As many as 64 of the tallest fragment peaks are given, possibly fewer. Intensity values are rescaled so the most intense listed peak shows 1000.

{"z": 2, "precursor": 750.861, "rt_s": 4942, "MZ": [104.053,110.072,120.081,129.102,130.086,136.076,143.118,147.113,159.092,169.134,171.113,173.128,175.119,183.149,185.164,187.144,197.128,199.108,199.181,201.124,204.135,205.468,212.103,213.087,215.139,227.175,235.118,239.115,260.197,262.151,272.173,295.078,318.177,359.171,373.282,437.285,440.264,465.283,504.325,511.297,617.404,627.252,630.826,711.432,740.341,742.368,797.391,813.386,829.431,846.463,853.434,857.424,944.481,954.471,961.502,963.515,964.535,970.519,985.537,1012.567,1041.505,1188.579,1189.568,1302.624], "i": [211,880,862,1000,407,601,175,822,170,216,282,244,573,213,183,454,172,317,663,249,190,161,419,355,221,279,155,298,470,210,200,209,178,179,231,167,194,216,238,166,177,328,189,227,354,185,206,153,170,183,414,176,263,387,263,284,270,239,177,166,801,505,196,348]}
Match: TPNFSTLLC[Propionamide]YDR [0.99]
Mods: propionamide on C9 | Molecular formula: C66H101N17O21S | Calculated monoisotopic mass: 1499.7079 Da | Matched intensity: 30% | Cleavages seen: 8 of 11 | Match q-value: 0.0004 | Protein's organism: Homo sapiens | Observed mass: 1499.707 Da
What each peak is:
y1 175.119
y4 627.252
y5 740.341
y6 853.434
y7 954.471
y8 1041.505
y9 1188.579
y10 1302.624
b2 199.108
a2 171.113
internal PNF 359.171
Imm-F 120.081
Imm-Y 136.076

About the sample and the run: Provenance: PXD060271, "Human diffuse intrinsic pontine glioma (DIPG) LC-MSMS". Sample species: Homo sapiens. The digest was prepared with trypsin. Which instrument and fragmentation? Q Exactive HF and HCD.